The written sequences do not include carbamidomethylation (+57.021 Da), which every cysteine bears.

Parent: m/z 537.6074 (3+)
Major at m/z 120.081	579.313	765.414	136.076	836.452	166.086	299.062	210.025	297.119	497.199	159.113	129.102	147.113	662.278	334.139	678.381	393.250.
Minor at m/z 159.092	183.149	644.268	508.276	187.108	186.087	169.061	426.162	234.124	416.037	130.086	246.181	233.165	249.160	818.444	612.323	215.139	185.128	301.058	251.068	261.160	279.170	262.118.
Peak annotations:
147.113,y1
246.181,y2
393.250,y3
508.276,y4
579.313,y5
678.381,y6
765.414,y7
836.452,y8
662.278,b6
129.102,y1-H2O
130.086,y1-NH3
818.444,y8-H2O
169.061,b2-H2O
297.119,b3-H2O
426.162,b4-H2O
497.199,b5-H2O
644.268,b6-H2O
159.113,SV-CO internal
185.128,LA internal
186.087,GQ internal
187.108,SV internal
233.165,FL-CO internal
261.160,FL internal
334.139,ADF internal
120.081,immonium F
Suggested sequence: EGQEAFLASVADFVK
Conf.: secure
Modified residues: none; Chemical formula: C73H111N17O24; Theoretical neutral mass: 1609.7988 Da; Cleavages seen: 9 of 14; Source protein: Glycosyl transferase family 1 domain-containing protein (PLOB_00045706, A0ABN8N6B5); Observed mass: 1609.800 Da

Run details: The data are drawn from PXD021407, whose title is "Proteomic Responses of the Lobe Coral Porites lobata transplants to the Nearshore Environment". Species of origin: Porites lobata. Experimental condition: material: coral fragment; extract: host S9 post-mitochondrial protein fraction, tryptic digest. Enzyme: trypsin. Note that the data were acquired on Q Exactive with HCD fragmentation.